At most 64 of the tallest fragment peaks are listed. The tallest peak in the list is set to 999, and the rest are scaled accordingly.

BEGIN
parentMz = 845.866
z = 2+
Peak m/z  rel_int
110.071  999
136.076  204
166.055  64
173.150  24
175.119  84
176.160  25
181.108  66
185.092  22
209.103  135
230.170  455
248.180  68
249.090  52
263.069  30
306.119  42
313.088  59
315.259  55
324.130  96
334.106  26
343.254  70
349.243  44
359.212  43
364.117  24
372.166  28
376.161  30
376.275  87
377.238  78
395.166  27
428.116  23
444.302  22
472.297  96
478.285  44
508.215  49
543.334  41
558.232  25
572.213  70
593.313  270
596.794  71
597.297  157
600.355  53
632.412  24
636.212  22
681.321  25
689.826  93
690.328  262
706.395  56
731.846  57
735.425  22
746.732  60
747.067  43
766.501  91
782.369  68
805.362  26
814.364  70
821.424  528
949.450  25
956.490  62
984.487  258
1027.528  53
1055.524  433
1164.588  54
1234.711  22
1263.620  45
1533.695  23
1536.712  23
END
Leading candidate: [TMT6plex]-FTDIDYAHADM[Oxidation]M[Oxidation]
Est. probability: 99%
Alternatives: none
Modified residues: a TMT 6/10/11-plex tag on the N-terminus, oxidation on M11 and oxidation on M12
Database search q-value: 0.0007
Measured neutral mass: 1689.717 Da
Residues whose order the peaks leave open: none
Explained peaks: {"imm H": 110.071, "imm Y": 136.076, "y1": 166.055, "internal AH-CO": 181.108, "internal AH": 209.103, "tag ion": 230.170, "y2-CH4SO": 249.090, "internal DM[Oxidation]": 263.069, "y2": 313.088, "internal HAD": 324.130, "internal ADM[Oxidation]": 334.106, "a1": 349.243, "y3-CH4SO": 364.117, "internal YAH": 372.166, "b1": 377.238, "internal AHAD": 395.166, "y3": 428.116, "b2": 478.285, "y5-CH4SO": 572.213, "b3": 593.313, "b8(2+)": 596.794, "y5": 636.212, "b10(2+)": 689.826, "b4": 706.395, "b5": 821.424, "a6": 956.490, "b6": 984.487, "a7": 1027.528, "b7": 1055.524, "b9": 1263.620}

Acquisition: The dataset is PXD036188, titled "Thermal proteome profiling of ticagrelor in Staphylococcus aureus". The sample was prepared from Staphylococcus aureus. Experimental condition: tmt mix: ticagrelor doses and temperatures (2D thermal proteome profiling). Proteolysis: trypsin. Instrument: Q Exactive.